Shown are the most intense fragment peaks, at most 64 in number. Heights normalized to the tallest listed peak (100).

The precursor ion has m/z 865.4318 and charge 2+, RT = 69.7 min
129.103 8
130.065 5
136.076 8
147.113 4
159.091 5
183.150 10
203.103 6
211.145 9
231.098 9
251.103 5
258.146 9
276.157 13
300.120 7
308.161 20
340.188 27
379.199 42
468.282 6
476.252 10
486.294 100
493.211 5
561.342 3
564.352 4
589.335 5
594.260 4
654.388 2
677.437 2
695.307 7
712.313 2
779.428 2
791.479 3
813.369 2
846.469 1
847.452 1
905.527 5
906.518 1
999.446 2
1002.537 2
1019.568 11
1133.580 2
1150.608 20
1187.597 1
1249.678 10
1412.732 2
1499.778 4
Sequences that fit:
  TESYVMNNNLYLLR [confident]
PTMs: none | Formula: C76H120N20O24S | Precursor error: -0.8 ppm | Matched intensity: 23% | Bond coverage: 9 of 13 | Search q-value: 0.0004
Assignments: 564.352 y4 | 677.437 y5 | 791.479 y6 | 905.527 y7 | 1019.568 y8 | 1150.608 y9 | 1249.678 y10 | 1412.732 y11 | 1499.778 y12 | 231.098 b2 | 1002.537 y8-NH3 | 1133.580 y9-NH3 | 300.120 b3-H2O | 203.103 a2 | 136.076 imm(Y)

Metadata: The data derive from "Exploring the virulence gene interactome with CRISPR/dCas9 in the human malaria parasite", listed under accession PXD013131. The analysed material came from Plasmodium falciparum 3D7. Sample details: strain: 3D7. Proteins were proteolysed with trypsin. The instrument in this experiment was Q Exactive HF-X; ions were fragmented by HCD.